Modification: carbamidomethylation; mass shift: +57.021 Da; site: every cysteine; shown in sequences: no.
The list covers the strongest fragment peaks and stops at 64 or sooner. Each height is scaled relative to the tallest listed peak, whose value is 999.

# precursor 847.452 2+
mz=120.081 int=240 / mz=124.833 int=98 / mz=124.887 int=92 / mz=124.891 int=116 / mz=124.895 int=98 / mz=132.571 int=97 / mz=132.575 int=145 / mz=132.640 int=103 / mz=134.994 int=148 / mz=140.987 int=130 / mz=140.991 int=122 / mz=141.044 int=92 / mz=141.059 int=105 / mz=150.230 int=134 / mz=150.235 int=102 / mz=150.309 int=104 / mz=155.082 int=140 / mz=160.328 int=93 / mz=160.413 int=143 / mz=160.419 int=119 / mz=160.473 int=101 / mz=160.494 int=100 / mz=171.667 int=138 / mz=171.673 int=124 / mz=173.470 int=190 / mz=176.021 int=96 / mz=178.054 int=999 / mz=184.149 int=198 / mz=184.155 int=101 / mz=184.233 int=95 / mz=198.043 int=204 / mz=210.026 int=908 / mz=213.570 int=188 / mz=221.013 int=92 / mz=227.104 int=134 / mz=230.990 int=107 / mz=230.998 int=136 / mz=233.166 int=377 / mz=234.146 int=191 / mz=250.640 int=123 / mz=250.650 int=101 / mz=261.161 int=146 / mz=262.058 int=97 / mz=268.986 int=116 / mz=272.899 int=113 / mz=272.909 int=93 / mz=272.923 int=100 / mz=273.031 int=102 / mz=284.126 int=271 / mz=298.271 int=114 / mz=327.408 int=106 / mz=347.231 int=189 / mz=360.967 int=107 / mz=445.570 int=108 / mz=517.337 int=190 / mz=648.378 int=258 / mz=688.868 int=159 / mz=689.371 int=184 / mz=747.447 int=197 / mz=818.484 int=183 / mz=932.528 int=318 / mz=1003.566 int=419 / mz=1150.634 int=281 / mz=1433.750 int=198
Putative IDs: {"FLGPEFANAVMGLLSK": "secure, 99%"}
Elemental formula: C79H124N18O21S
Calculated monoisotopic mass: 1692.8909 Da
Residues the ladder does not order: F1-L2, P4-E5, G12-L13, S15-K16
Fragment matches: 234.15 [y2], 347.23 [y3], 517.34 [y5], 648.38 [y6], 747.45 [y7], 818.48 [y8], 932.53 [y9], 1003.57 [y10], 1150.63 [y11], 688.87 [y13^2], 1433.75 [y14], 261.16 [b2], 233.17 [a2], 284.13 [GPE internal], 120.08 [Imm-F], 689.37 [y13^2 isotope]

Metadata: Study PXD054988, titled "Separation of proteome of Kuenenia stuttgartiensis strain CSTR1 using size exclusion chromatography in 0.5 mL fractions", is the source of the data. The analysed material came from Candidatus Kuenenia stuttgartensis. Conditions of this sample: run type: fraction series; strain: CSTR1; material: cell extract; extract: size exclusion fraction F18 (0.5 mL); fraction: F18. Proteolysis: trypsin. The measurements used Orbitrap Fusion as the mass spectrometer and HCD for fragmentation.